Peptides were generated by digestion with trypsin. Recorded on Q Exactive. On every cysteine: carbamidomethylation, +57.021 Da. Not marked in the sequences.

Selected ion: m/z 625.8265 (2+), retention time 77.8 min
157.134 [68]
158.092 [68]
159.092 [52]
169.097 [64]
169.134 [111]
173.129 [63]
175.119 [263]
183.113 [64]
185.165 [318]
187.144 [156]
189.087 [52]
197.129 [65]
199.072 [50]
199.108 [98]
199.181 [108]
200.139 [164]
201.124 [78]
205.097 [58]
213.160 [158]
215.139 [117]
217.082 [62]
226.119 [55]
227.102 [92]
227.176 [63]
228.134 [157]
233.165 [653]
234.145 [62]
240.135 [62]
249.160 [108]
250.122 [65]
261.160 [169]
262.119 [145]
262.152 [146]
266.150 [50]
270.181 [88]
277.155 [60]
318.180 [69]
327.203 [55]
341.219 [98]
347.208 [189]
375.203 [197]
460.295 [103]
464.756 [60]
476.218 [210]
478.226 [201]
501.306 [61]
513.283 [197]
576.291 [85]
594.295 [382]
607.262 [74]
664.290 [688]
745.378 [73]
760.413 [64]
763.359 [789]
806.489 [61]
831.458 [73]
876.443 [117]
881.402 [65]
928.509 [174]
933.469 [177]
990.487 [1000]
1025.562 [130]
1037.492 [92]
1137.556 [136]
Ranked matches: {"LFGGIVGESESR": "98%"}
Modified residues: none; Matched intensity: 61%; Residues whose order the peaks leave open: G7-E8, S9-E10
Annotated peaks:
175.119 → y1
262.152 → y2
478.226 → y4
664.290 → y6
763.359 → y7
876.443 → y8
933.469 → y9
990.487 → y10
1137.556 → y11
261.160 → b2
318.180 → b3
375.203 → b4
158.092 → y1-NH3
233.165 → a2
347.208 → a4
185.165 → int(IV-CO)
189.087 → int(ES-CO)
199.072 → int(ES-H2O)
205.097 → int(FG)
213.160 → int(IV)
217.082 → int(ES)
228.134 → int(GGI)
262.119 → int(FGG)
270.181 → int(GIV)
327.203 → int(GGIV)